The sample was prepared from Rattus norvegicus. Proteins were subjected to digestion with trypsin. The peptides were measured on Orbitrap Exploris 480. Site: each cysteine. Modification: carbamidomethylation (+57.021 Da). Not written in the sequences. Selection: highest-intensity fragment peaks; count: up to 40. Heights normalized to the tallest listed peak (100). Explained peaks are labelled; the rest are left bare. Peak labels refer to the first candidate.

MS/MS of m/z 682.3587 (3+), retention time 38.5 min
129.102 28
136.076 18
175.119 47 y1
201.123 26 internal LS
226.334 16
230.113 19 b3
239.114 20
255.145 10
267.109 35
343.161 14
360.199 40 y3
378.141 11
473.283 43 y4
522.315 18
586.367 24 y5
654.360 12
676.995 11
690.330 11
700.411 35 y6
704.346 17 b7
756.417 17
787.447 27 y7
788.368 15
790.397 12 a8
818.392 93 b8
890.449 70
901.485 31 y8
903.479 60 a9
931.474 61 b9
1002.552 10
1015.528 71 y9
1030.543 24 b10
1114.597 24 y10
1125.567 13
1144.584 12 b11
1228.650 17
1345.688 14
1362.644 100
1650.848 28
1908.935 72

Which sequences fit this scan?
GATLSHHNIVNNSNLIGQR (confident)
Likely also present: HEEHERPEFVAYPHLR/3 at m/z 682.67, with b2 267.109, y4 522.315, y6 756.417, y8 1002.552, y10 1228.650, y13 1650.848, y15 1908.935